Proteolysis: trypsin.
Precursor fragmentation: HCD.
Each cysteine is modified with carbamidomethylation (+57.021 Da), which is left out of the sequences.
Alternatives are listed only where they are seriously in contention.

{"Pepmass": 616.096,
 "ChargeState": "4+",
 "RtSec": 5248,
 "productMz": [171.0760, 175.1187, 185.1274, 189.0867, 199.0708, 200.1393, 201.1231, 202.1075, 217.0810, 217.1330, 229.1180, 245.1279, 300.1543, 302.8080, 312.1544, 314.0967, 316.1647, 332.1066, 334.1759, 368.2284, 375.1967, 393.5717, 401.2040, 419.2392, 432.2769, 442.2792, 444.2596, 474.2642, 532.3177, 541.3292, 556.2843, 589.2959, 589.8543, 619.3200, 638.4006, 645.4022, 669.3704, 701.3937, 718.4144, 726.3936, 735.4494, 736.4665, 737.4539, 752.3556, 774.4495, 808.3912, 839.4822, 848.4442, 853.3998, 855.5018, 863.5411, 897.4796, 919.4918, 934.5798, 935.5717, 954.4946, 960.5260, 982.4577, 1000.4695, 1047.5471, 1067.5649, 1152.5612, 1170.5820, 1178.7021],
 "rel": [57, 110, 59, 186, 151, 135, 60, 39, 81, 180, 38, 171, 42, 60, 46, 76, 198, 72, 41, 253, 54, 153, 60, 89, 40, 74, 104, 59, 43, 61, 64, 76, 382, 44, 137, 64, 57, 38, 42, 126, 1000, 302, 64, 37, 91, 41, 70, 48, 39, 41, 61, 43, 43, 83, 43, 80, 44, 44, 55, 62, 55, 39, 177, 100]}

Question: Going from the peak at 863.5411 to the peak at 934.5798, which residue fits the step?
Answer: Taking the difference yields 71.0387, in agreement with alanine (A), residue mass 71.0371.

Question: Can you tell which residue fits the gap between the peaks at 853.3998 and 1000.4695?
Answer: The spacing comes out at 147.0697. That corresponds to phenylalanine (F), residue mass 147.0684.

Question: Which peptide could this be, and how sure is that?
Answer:
#1 DTDIAVHTFLGIPFAKPPVGPLR (near certain, 99%)

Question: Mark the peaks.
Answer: 175.1187 (y1); 185.1274 (internal IA); 189.0867 (a2); 199.0708 (b2-H2O); 200.1393 (internal AK); 201.1231 (internal DI-CO); 217.0810 (b2); 217.1330 (internal PF-CO); 229.1180 (internal DI); 245.1279 (internal PF); 300.1543 (internal DIA); 314.0967 (b3-H2O); 316.1647 (internal PFA); 332.1066 (b3); 368.2284 (y7++); 393.5717 (y11+++); 401.2040 (internal TDIA); 432.2769 (y8++); 442.2792 (y4); 444.2596 (internal PFAK); 541.3292 (y10++); 589.8543 (y11++); 638.4006 (y6); 718.4144 (y7-NH3); 735.4494 (y7); 752.3556 (b7); 853.3998 (b8); 855.5018 (y16++); 863.5411 (y8); 934.5798 (y9); 982.4577 (b9-H2O); 1000.4695 (b9); 1152.5612 (b11-H2O); 1170.5820 (b11); 1178.7021 (y11)